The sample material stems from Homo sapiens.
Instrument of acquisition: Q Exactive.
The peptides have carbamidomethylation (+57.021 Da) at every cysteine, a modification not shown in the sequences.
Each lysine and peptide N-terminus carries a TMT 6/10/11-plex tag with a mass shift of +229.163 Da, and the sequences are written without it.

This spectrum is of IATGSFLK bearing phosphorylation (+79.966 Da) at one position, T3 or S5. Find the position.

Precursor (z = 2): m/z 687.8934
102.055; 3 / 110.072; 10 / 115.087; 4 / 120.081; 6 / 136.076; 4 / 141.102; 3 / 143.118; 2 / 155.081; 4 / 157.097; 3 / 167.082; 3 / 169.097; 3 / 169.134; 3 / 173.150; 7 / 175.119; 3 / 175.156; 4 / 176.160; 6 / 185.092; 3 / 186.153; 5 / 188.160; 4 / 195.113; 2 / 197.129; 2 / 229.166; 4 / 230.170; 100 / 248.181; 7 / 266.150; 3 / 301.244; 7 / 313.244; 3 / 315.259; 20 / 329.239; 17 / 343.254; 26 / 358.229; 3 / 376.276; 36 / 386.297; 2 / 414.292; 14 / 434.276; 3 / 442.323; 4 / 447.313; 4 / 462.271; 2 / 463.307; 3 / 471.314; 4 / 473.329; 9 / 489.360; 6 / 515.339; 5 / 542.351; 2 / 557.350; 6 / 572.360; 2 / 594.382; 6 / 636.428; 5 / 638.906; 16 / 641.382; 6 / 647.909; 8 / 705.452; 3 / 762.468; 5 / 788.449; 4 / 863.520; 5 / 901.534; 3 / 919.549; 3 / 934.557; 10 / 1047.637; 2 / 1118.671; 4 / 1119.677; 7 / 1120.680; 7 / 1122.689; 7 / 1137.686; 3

The modification is assigned to S5: IATGS[Phospho]FLK. The site that agrees with b3 at 515.339 and b4 at 572.360 is S5 and not T3.

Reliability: confident, 99%
Assignments: F immonium (120.081); tag ion (230.170); a1 (315.259); b1 (343.254); y1 (376.276); a2 (386.297); b2 (414.292); y2 (489.360); b3 (515.339); b4 (572.360); y3 (636.428); parent-H3PO4 2+ (638.906); b5-H3PO4 (641.382); y4-H3PO4 (705.452); y5-H3PO4 (762.468); b6-H3PO4 (788.449); y6-H3PO4 (863.520); b7-H3PO4 (901.534); y7-H3PO4 (934.557)